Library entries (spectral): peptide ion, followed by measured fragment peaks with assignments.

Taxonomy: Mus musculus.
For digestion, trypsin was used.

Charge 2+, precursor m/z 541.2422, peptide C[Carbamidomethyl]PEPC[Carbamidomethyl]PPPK
287.17	5	?
339.67	7	y6-17(2+)
341.22	14	y3
356.14	11	?
369.12	15	b3-18
370.11	5	?
386.14	6	?
387.13	16	b3
424.20	4	?
438.24	11	?
438.27	55	y4
456.18	8	?
465.19	5	?
472.18	5	?
484.18	13	b4
501.21	11	?
554.21	7	?
581.24	13	PEPC[Carbamidomethyl]P internal
586.25	6	?
598.30	20	y5
616.22	7	a5
627.19	12	?
644.19	6	?
644.22	19	b5
645.21	26	?
661.18	4	?
671.29	5	?
689.25	5	?
695.33	24	?
695.35	100	y6
696.38	11	?
723.26	5	b6-18
788.43	4	?
806.36	9	?
806.39	16	y7-18
808.38	9	?
808.40	10	?
817.30	5	?
824.39	34	y7
838.29	5	?
Estimated probability: 99%